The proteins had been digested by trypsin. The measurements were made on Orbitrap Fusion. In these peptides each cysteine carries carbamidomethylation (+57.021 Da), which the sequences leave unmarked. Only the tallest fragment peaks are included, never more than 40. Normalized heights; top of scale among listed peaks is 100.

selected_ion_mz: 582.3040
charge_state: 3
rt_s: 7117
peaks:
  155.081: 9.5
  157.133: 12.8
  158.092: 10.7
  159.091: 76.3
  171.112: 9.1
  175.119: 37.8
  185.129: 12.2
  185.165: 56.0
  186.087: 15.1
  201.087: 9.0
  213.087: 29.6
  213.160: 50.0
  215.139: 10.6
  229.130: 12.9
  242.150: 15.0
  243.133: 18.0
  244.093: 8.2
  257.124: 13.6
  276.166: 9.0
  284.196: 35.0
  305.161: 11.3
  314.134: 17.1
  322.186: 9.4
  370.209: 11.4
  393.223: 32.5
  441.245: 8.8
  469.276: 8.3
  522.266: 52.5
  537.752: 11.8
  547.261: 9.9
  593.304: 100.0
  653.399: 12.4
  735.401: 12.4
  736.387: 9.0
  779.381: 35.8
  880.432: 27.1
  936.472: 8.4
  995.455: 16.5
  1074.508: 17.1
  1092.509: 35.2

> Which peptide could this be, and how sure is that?
LVALGAGAPDTWAEAFR, 0.98

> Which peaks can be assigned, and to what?
| m/z | ion |
|---|---|
| 157.133 | int. AL-28 |
| 158.092 | y1-17 |
| 159.091 | imm. W |
| 171.112 | int. VA |
| 175.119 | y1 |
| 185.129 | int. AL |
| 185.165 | a2 |
| 186.087 | int. GAG |
| 201.087 | int. AE |
| 213.087 | int. PD |
| 213.160 | b2 |
| 242.150 | int. ALG |
| 257.124 | int. GAGA |
| 284.196 | b3 |
| 305.161 | y2-17 |
| 314.134 | int. PDT |
| 322.186 | y2 |
| 393.223 | y3 |
| 522.266 | y4 |
| 537.752 | y9-18^2 |
| 593.304 | y5 |
| 653.399 | b8 |
| 779.381 | y6 |
| 880.432 | y7 |
| 995.455 | y8 |
| 1074.508 | y9-18 |
| 1092.509 | y9 |

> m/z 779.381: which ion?
The peak at m/z 779.381 comes from y6, that is, the last 6 residues (WAEAFR), charge 1+.

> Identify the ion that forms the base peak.
That peak, m/z 593.304, is y5: the last 5 residues (AEAFR), charge 1+.

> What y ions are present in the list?
y1, y2, y3, y4, y5, y6, y7, y8 and y9.

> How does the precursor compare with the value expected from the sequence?
theoretical_mz=582.3054; error=-2.4 ppm.